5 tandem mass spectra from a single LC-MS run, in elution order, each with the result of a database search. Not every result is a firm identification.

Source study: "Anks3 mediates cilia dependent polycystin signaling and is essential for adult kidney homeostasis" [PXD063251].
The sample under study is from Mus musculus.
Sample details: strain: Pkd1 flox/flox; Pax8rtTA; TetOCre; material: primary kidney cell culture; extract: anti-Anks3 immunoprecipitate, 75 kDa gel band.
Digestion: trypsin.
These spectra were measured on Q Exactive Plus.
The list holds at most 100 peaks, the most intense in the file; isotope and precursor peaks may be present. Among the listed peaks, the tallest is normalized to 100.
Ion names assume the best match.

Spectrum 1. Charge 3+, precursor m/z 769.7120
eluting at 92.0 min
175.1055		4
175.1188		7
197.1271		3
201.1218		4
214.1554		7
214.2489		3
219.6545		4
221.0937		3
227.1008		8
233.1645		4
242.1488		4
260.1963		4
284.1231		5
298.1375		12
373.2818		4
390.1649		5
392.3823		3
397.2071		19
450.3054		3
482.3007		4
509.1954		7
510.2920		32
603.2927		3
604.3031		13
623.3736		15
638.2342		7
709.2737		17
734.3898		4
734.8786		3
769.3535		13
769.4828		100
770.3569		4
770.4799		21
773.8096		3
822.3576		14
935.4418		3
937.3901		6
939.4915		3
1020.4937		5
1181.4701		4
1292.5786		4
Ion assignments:
mz,ion
175.12,y1
214.16,a2
242.15,b2
298.14,int PEA
450.31,b4-H2O
509.20,y3
638.23,y4
709.27,y5
734.88,b14-NH3++
822.36,y6
937.39,y7
Likeliest peptide: QLIIVHGPPEASQDLAEC(+71.04)C(+57.02)R (prob. 0.40)
Observed mass: 2306.114 Da

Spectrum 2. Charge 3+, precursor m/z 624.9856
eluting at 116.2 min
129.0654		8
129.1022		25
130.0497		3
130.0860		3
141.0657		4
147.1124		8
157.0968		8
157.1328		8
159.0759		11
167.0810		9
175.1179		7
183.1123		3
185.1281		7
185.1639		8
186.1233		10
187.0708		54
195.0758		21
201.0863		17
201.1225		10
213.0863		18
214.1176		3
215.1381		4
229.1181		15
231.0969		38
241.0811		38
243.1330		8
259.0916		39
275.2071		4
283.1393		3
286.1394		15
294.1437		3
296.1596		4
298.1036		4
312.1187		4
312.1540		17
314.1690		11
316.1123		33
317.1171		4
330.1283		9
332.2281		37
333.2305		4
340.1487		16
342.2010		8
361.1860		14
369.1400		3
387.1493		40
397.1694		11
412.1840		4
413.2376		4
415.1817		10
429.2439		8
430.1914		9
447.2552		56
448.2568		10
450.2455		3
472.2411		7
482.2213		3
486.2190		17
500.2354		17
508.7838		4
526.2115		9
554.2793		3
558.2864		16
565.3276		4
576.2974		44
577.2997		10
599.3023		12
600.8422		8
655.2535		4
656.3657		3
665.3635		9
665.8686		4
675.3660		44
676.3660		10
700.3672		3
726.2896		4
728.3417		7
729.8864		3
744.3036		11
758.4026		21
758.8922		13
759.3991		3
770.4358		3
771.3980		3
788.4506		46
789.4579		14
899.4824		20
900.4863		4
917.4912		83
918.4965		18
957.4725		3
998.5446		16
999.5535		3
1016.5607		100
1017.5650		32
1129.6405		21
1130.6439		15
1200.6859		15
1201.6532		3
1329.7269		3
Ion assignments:
mz,ion
129.10,y1-H2O
130.09,y1-NH3
147.11,y1
157.10,int VG
157.13,int AI-CO
159.08,int GE-CO
185.13,int AI
186.12,int GK
187.07,int GE
201.09,int EA
201.12,int EV-CO
215.14,int EL-CO
229.12,int EV
231.10,a2
241.08,b2-H2O
243.13,int EL
259.09,b2
275.21,y2
286.14,int EVG
296.16,int EAI-H2O
298.10,int GEE-H2O
312.12,int EEA-H2O
314.17,int EAI
316.11,int GEE
317.12,int GEE M+1
330.13,int EEA
332.23,y3
333.23,y3 M+1
340.15,b3-H2O
342.20,int IVE
387.15,int GEEA
397.17,b4-H2O
413.24,int EAIV
415.18,b4
429.24,y4-H2O
430.19,int EN(+0.98)GK
447.26,y4
448.26,y4 M+1
450.25,y8-H2O++
508.78,y9++
526.21,b5-H2O
558.29,y5-H2O
565.33,y10++
576.30,y5
577.30,y5 M+1
600.84,y11++
655.25,b6-H2O
656.37,y12-H2O++
665.36,y12++
665.87,y12++ M+1
675.37,y6
676.37,y6 M+1
726.29,b7-H2O
729.89,y13++
744.30,b7
758.40,y14++
770.44,y7-H2O
788.45,y7
789.46,y7 M+1
899.48,y8-H2O
900.49,y8-H2O M+1
917.49,y8
918.50,y8 M+1
998.54,y9-H2O
999.55,y9-H2O M+1
1016.56,y9
1017.57,y9 M+1
1129.64,y10
1130.64,y10 M+1
1200.69,y11
1329.73,y12
Likeliest peptide: EEVGEEAIVELVEN(+0.98)GKK (prob. 0.99)
Share of listed intensity explained: 84% | Bonds covered: 15 of 16 | Observed mass: 1871.935 Da | Residues the ladder does not order: none

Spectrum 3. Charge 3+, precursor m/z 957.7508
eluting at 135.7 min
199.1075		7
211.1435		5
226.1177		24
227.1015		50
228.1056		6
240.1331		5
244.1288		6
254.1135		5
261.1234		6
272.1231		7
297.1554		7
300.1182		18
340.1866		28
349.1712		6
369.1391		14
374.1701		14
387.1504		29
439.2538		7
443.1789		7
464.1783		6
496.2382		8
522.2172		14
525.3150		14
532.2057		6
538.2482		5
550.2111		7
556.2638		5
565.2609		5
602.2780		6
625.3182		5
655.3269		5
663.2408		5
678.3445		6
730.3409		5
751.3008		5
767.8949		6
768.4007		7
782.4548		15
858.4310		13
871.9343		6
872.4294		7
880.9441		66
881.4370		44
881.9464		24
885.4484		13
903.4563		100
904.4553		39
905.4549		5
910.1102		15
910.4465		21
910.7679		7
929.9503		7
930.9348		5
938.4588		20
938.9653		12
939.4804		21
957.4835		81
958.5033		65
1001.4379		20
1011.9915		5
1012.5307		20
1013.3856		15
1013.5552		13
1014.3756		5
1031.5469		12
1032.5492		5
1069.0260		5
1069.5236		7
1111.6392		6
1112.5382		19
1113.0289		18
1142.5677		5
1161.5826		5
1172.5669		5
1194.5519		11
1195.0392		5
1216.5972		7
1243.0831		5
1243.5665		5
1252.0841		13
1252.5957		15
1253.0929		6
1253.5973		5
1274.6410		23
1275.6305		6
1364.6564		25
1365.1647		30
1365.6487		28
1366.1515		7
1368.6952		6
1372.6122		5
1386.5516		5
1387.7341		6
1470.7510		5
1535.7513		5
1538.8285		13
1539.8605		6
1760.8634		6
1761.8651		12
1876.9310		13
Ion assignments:
mz,ion
199.11,int PE-CO
226.12,int PQ
227.10,int PE
228.11,int PE M+1
244.13,a3
254.11,b3-H2O
272.12,b3
300.12,int PSD
349.17,y3
369.14,b4-H2O
374.17,int PEF
387.15,b4
464.18,int SNFD
496.24,y4
522.22,a5
532.21,b5-H2O
550.21,b5
556.26,y9-H2O++
565.26,y9++
663.24,y5
678.34,y6-H3PO4
730.34,int PEFLNE
751.30,b7
767.89,y13-H3PO4++
768.40,y13-H3PO4++ M+1
880.94,y15-H3PO4++
903.46,y8-H3PO4
904.46,y8-H3PO4 M+1
905.45,y8-H3PO4 M+2
929.95,y15++
938.46,y16-H3PO4++
938.97,y16-H3PO4++ M+1
1001.44,y8
1011.99,y17-H3PO4++
1013.39,b9
1031.55,y9-H3PO4
1032.55,y9-H3PO4 M+1
1069.03,y18-H3PO4++
1069.52,y18-H3PO4++ M+1
1112.54,y19-H3PO4++
1274.64,y11-H3PO4
1372.61,y11
1386.55,b12
1387.73,y12-H3PO4
1760.86,y15-H3PO4
1761.87,y15-H3PO4 M+1
Likeliest peptide: SPSDYSNFDPEFLNEKPQLS(+79.97)FSDK (prob. 0.98)
Share of listed intensity explained: 48% | Bonds covered: 12 of 23 | Observed mass: 2870.231 Da | Residues the ladder does not order: S1-S3, S6-N7, F8-D9, P10-F12, N14-E15, P17-L19, S22-K24

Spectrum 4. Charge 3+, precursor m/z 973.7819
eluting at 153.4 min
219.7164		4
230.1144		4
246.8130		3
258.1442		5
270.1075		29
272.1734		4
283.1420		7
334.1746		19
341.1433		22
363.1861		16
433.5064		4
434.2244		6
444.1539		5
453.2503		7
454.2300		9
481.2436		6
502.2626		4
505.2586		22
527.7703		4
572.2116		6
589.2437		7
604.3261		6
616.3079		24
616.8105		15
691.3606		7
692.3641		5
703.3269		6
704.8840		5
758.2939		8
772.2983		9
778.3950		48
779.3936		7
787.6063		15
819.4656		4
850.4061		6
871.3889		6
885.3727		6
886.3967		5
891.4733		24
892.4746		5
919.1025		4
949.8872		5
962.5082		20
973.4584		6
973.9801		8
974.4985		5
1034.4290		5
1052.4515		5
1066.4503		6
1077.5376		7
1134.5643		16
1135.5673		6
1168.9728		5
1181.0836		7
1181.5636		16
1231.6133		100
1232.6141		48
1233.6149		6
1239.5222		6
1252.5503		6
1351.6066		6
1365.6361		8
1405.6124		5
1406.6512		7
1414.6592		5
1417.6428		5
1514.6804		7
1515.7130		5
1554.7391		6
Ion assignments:
mz,ion
230.11,int AAS
258.14,y2-H2O
270.11,int PGD
334.17,b3
341.14,int PGDA
363.19,y3
434.22,y4
453.25,a4
454.23,int PGDAI
481.24,b4
505.26,y5
604.33,y6
616.31,y13++
616.81,y13++ M+1
691.36,y7
692.36,y7 M+1
778.40,y8
779.39,y8 M+1
891.47,y9
892.47,y9 M+1
962.51,y10
1066.45,b9
1077.54,y11
1134.56,y12
1135.57,y12 M+1
1231.61,y13
1232.61,y13 M+1
1233.61,y13 M+2
1252.55,b10
1365.64,b11
Likeliest peptide: LGYFPGQC(+57.02)E(+14.02)WIYC(+57.02)PGDAISSVAASEK (prob. 0.75)
Observed mass: 2918.324 Da

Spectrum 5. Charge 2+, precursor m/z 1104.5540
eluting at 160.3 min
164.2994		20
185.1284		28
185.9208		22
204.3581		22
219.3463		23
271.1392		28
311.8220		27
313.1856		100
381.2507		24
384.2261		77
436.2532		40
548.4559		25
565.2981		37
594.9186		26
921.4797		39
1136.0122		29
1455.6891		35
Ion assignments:
mz,ion
185.13,b2
271.14,int AQA
313.19,b3
384.23,b4
436.25,y4
565.30,y5
921.48,y8
Likeliest peptide: LAQALQEDDFGVAWVEAFAK (prob. 0.90)
Share of listed intensity explained: 58% | Bonds covered: 6 of 19 | Observed mass: 2207.093 Da | Residues the ladder does not order: L1-A2, L5-V12, A13-V15, A17-K20